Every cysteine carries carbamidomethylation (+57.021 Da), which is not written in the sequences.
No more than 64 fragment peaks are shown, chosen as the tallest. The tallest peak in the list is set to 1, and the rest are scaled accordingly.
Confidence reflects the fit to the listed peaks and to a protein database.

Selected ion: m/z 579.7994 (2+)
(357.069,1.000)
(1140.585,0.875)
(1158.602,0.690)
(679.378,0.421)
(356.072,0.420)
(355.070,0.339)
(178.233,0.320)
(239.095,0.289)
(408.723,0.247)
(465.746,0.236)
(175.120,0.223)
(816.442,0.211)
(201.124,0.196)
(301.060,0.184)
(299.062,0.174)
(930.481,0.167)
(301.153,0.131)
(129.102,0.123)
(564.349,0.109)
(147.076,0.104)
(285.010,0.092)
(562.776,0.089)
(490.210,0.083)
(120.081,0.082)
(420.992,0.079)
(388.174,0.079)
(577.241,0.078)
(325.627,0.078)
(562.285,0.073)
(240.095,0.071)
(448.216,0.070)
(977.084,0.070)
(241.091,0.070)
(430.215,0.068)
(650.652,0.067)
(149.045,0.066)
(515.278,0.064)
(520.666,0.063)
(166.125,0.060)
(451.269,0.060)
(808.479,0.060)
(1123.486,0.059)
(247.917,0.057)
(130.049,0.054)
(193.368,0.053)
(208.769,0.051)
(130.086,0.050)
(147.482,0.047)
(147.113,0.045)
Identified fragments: 175.12 -> y1 +R, 451.27 -> y3 +LY, 564.35 -> y4 +I, 679.38 -> y5 +D, 816.44 -> y6 +H, 408.72 -> y6 2+, 930.48 -> y7 +N, 465.75 -> y7 2+, 515.28 -> y8 2+ +V, 577.24 -> b5-H2O, 201.12 -> a2
Ranked matches:
1. EVNHDILYR: 0.99
Modifications: none; Elemental formula: C51H79N15O16; Mass error: +1.1 ppm; Intensity explained: 24%; Measured neutral mass: 1157.584 Da; Termini: one end was not made by the enzyme; Residues the ladder does not order: L7-Y8

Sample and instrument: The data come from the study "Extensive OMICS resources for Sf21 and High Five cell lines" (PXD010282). Species listed for the study: Spodoptera frugiperda and Trichoplusia ni. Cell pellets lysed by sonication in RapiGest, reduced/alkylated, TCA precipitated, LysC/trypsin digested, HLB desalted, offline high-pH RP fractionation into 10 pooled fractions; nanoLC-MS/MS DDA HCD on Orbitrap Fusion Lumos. Conditions of this sample: strain: High Five; material: cells; extract: tryptic peptides, high pH reversed-phase prefractionated; method: MaxQuant Andromeda peak list, HCD FTMS. Enzyme used for proteolysis: trypsin. Note that fragments of known charge are reported as if singly charged.